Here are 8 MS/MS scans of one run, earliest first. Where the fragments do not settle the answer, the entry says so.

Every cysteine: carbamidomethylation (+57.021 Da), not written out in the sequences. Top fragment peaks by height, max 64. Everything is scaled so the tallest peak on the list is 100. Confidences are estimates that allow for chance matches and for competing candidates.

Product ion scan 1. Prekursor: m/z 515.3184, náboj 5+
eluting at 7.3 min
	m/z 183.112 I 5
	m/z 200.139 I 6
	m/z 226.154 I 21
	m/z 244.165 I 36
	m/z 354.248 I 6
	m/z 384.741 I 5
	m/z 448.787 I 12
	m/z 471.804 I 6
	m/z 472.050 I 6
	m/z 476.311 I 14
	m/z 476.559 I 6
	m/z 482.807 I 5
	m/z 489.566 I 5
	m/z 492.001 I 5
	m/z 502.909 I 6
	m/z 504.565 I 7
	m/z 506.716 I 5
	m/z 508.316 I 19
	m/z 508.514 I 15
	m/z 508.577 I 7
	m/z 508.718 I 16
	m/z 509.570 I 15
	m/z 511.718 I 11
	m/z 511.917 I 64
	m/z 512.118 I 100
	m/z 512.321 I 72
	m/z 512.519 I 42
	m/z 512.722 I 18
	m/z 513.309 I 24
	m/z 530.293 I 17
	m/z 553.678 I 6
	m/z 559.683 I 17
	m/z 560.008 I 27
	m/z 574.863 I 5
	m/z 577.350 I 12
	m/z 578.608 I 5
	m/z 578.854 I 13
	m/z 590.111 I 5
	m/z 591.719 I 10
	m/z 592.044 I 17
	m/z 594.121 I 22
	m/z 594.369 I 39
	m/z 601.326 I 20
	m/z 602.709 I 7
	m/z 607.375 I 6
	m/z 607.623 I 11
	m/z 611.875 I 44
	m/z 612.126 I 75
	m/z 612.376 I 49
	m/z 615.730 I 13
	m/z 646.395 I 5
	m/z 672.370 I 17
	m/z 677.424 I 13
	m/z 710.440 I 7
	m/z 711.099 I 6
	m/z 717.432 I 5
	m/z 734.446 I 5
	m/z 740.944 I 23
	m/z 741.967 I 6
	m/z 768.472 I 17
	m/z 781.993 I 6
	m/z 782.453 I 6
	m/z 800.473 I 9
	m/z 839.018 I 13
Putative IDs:
  KAGGTKPKKPVGAAKKPKKAAGGATPK [90%]
Modifications: none
Chemical formula: C115H206N36O30
Mass error: -5.6 ppm
Bond coverage: 13 of 26
Measured neutral mass: 2571.556 Da
Order not shown by the fragments: K1-A2, G3-K6, P7-K8, P10-V11, G12-A14, P17-K18, G22-T25, P26-K27
Fragment assignments:
ion	m/z
y(2)	244.165
y(6)	530.293
y(7)	601.326
y(8)	672.370
y(9)	800.473
y(11)^2+	513.309
y(12)^2+	577.350
y(16)^2+	740.944
y(18)^2+	839.018
y(18)^3+	559.683
y(21)^3+	677.424
b(2)	200.139
b(8)	768.472
b(8)^2+	384.741
b(9)^2+	448.787
b(14)^2+	646.395
b(15)^2+	710.440
b(18)^3+	591.719
y(2)-18	226.154
y(9)-18	782.453
b(2)-17	183.112
precursor-18^5+	511.718
precursor-17^5+	511.917
int KPK	354.248
precursor-17^5+ 13C	512.118
precursor-17^5+ 13C2	512.321
precursor-17^5+ 13C3	512.519

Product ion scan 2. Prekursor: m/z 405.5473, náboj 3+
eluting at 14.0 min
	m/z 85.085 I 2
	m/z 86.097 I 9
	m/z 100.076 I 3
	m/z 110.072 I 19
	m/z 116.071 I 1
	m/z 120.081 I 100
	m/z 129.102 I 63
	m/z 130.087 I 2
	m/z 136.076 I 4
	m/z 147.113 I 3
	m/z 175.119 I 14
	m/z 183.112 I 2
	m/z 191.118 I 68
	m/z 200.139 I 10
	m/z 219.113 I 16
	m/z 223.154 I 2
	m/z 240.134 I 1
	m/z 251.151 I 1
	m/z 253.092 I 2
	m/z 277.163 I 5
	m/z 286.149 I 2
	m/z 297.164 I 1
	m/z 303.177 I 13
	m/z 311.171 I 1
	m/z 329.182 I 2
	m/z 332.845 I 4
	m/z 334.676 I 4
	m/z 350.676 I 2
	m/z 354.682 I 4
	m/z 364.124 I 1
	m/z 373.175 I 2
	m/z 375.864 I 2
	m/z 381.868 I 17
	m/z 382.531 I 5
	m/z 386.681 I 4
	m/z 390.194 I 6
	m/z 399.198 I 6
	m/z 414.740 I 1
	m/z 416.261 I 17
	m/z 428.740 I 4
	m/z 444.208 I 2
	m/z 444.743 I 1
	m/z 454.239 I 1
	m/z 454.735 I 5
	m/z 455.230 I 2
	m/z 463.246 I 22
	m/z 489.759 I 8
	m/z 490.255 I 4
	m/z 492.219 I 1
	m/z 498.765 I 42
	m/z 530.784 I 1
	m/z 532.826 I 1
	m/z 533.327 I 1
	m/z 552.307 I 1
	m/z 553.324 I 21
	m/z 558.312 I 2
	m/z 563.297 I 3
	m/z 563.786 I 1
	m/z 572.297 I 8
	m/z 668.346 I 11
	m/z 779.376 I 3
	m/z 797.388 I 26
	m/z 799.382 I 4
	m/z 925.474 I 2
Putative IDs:
  AFAKEDHLQR [99%]
Modifications: none
Chemical formula: C53H83N17O16
Mass error: -0.2 ppm
Bond coverage: 9 of 9
Measured neutral mass: 1213.620 Da
Order not shown by the fragments: none
Fragment assignments:
ion	m/z
y(1)	175.119
y(2)	303.177
y(3)	416.261
y(4)	553.324
y(4)^2+	277.163
y(5)	668.346
y(5)^2+	334.676
y(6)	797.388
y(6)^2+	399.198
y(7)	925.474
y(7)^2+	463.246
y(8)^2+	498.765
y(8)^3+	332.845
y(9)^2+	572.297
y(9)^3+	381.868
b(2)	219.113
y(2)-17	286.149
y(6)-18	779.376
y(6)-18^2+	390.194
y(7)-18^2+	454.239
y(7)-17^2+	454.735
y(8)-18^2+	489.759
y(8)-17^2+	490.255
y(9)-18^2+	563.297
y(9)-17^2+	563.786
a(2)	191.118
int AK	200.139
int HL-28	223.154
int HL	251.151
int DH	253.092
int AKE-18	311.171
int AKE	329.182
int AKED	444.208
immonium L/I	86.097
immonium H	110.072
immonium F	120.081

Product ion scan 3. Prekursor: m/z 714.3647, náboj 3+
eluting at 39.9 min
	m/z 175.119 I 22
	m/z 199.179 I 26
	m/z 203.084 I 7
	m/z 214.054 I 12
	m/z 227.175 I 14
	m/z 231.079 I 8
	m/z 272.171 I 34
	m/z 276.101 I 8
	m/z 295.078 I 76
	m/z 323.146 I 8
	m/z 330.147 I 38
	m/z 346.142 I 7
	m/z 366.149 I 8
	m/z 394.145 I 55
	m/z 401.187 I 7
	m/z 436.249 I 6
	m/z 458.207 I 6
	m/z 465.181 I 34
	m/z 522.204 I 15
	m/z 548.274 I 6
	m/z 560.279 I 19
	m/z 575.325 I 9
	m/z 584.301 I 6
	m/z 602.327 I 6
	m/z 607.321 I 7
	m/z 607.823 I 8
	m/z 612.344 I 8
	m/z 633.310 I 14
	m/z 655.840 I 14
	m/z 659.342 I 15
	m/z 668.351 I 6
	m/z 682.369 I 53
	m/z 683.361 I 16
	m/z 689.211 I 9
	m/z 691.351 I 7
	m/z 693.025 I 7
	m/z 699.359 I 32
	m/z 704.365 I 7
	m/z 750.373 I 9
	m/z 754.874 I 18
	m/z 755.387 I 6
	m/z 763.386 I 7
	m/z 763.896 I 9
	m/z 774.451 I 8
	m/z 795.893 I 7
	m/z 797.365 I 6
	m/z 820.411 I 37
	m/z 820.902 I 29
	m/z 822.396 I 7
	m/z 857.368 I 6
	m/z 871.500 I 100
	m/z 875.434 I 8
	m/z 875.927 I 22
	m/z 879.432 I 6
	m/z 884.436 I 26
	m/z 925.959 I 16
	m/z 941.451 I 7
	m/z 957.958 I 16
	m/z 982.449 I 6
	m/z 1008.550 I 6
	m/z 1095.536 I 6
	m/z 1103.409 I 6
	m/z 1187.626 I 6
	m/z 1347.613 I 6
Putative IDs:
  LLM(+15.99)QNQSSTNHPGASIALSR [99%]
Modifications: oxidation on M3
Chemical formula: C88H149N29O31S
Mass error: +1.3 ppm
Bond coverage: 10 of 19
Measured neutral mass: 2140.072 Da
Order not shown by the fragments: S8-N10, G13-S19
Fragment assignments:
ion	m/z
y(1)	175.119
y(8)	774.451
y(9)	871.500
y(9)^2+	436.249
y(10)	1008.550
y(13)^2+	655.840
y(14)^2+	699.359
y(15)^2+	763.386
y(16)^2+	820.411
y(17)^2+	884.436
y(18)^2+	957.958
b(2)	227.175
y(15)-17^2+	754.874
y(17)-18^2+	875.434
y(17)-17^2+	875.927
y(18)-64^2+	925.959
a(2)	199.179
precursor-64^3+	693.025

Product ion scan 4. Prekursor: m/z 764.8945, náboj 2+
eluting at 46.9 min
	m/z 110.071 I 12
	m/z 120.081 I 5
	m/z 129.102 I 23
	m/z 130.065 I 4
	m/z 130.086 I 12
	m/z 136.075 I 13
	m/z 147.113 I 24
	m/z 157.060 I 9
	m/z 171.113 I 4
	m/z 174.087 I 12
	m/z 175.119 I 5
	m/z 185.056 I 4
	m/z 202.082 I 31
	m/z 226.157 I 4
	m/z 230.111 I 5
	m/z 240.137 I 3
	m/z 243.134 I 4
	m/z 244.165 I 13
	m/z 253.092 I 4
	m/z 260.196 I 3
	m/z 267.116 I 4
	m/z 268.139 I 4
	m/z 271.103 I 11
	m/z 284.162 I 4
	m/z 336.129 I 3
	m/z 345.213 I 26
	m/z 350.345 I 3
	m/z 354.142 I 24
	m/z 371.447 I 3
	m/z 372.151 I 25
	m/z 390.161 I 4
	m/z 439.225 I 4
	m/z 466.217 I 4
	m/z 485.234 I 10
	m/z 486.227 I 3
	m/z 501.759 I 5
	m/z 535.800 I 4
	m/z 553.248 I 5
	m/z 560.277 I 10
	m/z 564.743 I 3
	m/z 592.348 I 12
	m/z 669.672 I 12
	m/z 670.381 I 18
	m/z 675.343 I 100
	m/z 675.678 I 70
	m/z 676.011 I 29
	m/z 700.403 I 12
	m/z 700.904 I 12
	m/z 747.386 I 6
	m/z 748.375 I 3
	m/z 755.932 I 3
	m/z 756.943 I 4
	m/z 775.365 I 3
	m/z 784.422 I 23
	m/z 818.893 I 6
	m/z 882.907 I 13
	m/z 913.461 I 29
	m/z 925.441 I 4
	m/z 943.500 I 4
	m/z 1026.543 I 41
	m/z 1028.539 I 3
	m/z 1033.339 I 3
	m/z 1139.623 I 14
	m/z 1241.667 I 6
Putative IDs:
  NSSTIIQ(+0.98)NPVETPK [98%]
Modifications: deamidation on Q7
Chemical formula: C65H109N17O25
Mass error: -2.4 ppm
Bond coverage: 9 of 13
Measured neutral mass: 1527.774 Da
Order not shown by the fragments: N1-S2, S3-T4, P9-E11
Fragment assignments:
ion	m/z
y(1)	147.113
y(2)	244.165
y(3)	345.213
y(6)	670.381
y(7)	784.422
y(8)	913.461
y(9)	1026.543
y(10)	1139.623
b(2)	202.082
b(4)	390.161
y(1)-18	129.102
y(1)-17	130.086
b(2)-17	185.056
b(3)-18	271.103
b(4)-18	372.151
b(5)-18	485.234
a(2)	174.087

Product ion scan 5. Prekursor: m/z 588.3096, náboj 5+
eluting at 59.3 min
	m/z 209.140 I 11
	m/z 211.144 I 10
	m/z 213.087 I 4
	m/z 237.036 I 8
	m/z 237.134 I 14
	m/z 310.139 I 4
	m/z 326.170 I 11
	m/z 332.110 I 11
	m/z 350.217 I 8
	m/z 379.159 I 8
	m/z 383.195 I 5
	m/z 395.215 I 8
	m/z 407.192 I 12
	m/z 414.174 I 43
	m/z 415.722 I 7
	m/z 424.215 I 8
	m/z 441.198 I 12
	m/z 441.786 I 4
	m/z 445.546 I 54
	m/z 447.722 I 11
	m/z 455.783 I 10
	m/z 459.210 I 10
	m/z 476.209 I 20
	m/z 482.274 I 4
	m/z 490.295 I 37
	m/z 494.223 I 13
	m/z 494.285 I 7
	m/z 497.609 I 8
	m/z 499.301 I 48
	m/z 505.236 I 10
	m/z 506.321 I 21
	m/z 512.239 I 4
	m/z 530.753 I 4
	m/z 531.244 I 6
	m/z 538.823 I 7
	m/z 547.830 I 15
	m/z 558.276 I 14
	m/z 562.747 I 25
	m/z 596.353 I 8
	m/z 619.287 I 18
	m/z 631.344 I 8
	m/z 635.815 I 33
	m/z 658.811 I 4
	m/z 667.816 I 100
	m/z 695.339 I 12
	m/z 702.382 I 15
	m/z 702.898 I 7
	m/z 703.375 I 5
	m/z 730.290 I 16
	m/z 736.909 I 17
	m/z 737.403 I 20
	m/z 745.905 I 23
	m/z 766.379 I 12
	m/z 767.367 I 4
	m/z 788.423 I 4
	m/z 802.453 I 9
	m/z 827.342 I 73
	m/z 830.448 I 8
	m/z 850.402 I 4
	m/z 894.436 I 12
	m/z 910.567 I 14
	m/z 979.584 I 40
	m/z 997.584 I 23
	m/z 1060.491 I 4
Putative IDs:
  HVIRPPPISPPPDSLPLDDGAAHVM(+15.99)HR [99%]
Modifications: oxidation on M25
Chemical formula: C130H205N39O37S
Mass error: +1.3 ppm
Bond coverage: 18 of 26
Measured neutral mass: 2936.512 Da
Order not shown by the fragments: H1-V2, P5-I8, P12-D13, G20-A21, M25-R27
Fragment assignments:
ion	m/z
y(3)	459.210
y(4)	558.276
y(5)	695.339
y(6)	766.379
y(8)	894.436
y(8)^2+	447.722
y(9)^2+	505.236
y(10)^2+	562.747
y(11)^2+	619.287
y(12)^2+	667.816
y(12)^3+	445.546
b(2)	237.134
b(3)	350.217
b(4)	506.321
b(8)	910.567
b(8)^2+	455.783
b(9)	997.584
b(9)^2+	499.301
b(10)^2+	547.830
b(11)^2+	596.353
b(13)^2+	702.382
b(14)^2+	745.905
b(14)^3+	497.609
b(15)^2+	802.453
y(3)-64	395.215
y(4)-64	494.285
y(5)-64	631.344
y(8)-64^2+	415.722
y(10)-64	1060.491
y(10)-64^2+	530.753
y(12)-64^2+	635.815
y(12)-18^2+	658.811
b(9)-18	979.584
b(9)-18^2+	490.295
b(10)-18^2+	538.823
b(14)-18^2+	736.909
b(14)-17^2+	737.403
a(2)	209.140
int PI	211.144
int PD	213.087
int PPD	310.139
int PLD	326.170
int PPPD	407.192
int PLDD	441.198
int PPPDS	494.223

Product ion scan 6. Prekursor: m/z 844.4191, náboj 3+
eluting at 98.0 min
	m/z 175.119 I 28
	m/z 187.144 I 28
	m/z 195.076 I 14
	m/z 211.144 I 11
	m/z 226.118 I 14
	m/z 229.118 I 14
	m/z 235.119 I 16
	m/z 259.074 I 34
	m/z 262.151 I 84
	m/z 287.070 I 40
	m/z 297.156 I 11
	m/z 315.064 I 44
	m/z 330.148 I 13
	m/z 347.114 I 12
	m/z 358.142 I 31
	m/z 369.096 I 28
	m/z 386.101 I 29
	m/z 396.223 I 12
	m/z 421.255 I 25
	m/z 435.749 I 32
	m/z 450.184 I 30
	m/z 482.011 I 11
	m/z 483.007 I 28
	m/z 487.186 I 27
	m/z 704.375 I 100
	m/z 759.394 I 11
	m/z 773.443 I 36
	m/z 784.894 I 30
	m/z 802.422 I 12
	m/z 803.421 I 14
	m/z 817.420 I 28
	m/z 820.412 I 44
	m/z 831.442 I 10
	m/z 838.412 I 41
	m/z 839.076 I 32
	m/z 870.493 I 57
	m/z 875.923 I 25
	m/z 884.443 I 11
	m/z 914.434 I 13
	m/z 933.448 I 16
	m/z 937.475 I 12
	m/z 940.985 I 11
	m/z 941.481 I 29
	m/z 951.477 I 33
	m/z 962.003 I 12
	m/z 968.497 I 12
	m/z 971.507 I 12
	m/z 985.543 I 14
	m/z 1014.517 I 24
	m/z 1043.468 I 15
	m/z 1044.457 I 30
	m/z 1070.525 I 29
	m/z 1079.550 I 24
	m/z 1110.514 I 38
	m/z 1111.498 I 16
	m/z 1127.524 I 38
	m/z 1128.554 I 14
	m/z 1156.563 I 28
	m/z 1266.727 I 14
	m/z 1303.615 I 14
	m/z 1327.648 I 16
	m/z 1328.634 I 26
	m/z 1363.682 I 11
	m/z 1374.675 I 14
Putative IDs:
  QM(+15.99)VEFLQAAGLSLGHNDPADFVR [99%]
Modifications: oxidation on M2
Chemical formula: C111H171N31O35S
Mass error: +3.2 ppm
Bond coverage: 11 of 22
Measured neutral mass: 2530.235 Da
Order not shown by the fragments: Q1-E4, A9-L11, S12-L13, G14-H15, N16-D17, P18-D20, F21-V22
Fragment assignments:
ion	m/z
y(1)	175.119
y(3)	421.255
y(6)	704.375
y(8)	933.448
y(10)	1127.524
y(12)	1327.648
y(15)^2+	784.894
y(16)^2+	820.412
y(17)^2+	884.443
y(18)^2+	940.985
y(19)^2+	1014.517
b(17)^2+	914.434
y(17)-17^2+	875.923
y(20)-17^2+	1070.525
b(2)-17	259.074
b(3)-17	358.142
b(4)-17	487.186
precursor-18^3+	838.412

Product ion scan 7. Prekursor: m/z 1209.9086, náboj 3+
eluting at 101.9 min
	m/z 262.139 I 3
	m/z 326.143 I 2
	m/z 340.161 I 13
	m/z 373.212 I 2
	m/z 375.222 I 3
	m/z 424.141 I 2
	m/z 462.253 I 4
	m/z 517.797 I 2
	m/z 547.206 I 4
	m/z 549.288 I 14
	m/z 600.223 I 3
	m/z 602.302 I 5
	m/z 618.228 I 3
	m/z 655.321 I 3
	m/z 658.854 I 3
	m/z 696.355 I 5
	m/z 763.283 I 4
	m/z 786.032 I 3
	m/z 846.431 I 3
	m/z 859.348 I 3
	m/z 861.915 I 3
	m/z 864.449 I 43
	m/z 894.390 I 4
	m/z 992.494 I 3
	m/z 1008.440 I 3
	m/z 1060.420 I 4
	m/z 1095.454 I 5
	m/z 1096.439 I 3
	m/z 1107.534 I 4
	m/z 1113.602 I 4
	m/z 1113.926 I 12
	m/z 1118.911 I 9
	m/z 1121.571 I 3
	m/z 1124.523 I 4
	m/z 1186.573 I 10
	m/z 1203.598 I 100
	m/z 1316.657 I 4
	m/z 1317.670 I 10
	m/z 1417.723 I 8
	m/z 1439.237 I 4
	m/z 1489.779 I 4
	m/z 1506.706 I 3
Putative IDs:
  TSQN(+0.98)DAYLNSPSLNFVTDNQTLPNQPAFSSIDK [55%]
  TSQ(+0.98)NDAYLNSPSLNFVTDNQTLPNQPAFSSIDK [35%]
Measured neutral mass: 3626.704 Da
Fragment assignments for the first candidate:
ion	m/z
y(2)	262.139
y(3)	375.222
y(4)	462.253
y(5)	549.288
y(6)	696.355
y(8)	864.449
y(9)	992.494
y(11)	1203.598
y(11)^2+	602.302
y(12)^2+	658.854
y(13)	1417.723
b(5)	547.206
b(6)	618.228
b(8)	894.390
b(9)	1008.440
b(10)	1095.454
y(8)-18	846.431
y(11)-17	1186.573
b(6)-18	600.223
b(7)-18	763.283
int PNQ	340.161
int PNQPAF	655.321

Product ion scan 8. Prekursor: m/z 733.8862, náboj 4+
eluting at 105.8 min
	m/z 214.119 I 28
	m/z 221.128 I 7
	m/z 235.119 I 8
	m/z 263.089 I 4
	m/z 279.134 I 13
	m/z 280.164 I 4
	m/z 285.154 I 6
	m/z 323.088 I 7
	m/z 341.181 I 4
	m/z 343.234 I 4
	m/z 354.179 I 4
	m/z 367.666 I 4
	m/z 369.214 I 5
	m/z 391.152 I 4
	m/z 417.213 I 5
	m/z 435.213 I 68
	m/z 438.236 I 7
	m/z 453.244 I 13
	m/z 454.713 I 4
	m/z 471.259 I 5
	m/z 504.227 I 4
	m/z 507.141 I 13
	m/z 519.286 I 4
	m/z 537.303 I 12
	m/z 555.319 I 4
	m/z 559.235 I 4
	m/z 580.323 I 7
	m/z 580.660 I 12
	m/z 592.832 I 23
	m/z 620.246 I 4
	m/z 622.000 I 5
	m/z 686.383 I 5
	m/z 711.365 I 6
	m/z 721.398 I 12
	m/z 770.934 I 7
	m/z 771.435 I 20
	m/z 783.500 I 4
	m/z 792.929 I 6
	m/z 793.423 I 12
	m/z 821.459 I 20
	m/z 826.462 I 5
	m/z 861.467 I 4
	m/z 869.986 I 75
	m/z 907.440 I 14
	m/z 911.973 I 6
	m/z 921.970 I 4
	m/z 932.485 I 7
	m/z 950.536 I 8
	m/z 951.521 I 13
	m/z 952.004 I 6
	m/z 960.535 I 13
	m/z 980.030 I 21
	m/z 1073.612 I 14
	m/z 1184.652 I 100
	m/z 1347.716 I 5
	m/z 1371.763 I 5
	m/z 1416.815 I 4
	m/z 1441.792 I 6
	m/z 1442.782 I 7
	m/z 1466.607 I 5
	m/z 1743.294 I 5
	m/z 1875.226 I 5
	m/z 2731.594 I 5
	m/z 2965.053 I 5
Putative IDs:
  NVASVCLQTGYPTVASVPHSIINGYKR as its M+1 isotope [90%]
Modifications: only the fixed ones
Chemical formula: C129H207N37O39S
Bond coverage: 11 of 26
Measured neutral mass: 2931.516 Da (M+1 peak)
Order not shown by the fragments: N1-V2, S4-V5, C6-T9, A15-V17, P18-H19, S20-R27
Fragment assignments:
ion	m/z
y(8)	950.536
y(10)	1184.652
y(10)^2+	592.832
y(13)	1441.792
y(13)^2+	721.398
y(14)^2+	770.934
y(15)^2+	821.459
y(16)^2+	869.986
y(16)^3+	580.323
y(17)^2+	951.521
y(18)^2+	980.030
b(2)	214.119
b(3)	285.154
b(5)	471.259
y(16)-17^2+	861.467
b(4)-18	354.179
b(5)-18	453.244
int PH	235.119
int PTVA	369.214
y(16)^3+ 13C	580.660
y(14)^2+ 13C	771.435

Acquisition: organism=Homo sapiens. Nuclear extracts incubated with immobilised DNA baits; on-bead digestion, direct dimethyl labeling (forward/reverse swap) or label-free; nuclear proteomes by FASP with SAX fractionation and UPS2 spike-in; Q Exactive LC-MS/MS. Conditions of this sample: method: label-free. The digestion used trypsin. Ions fragmented via HCD.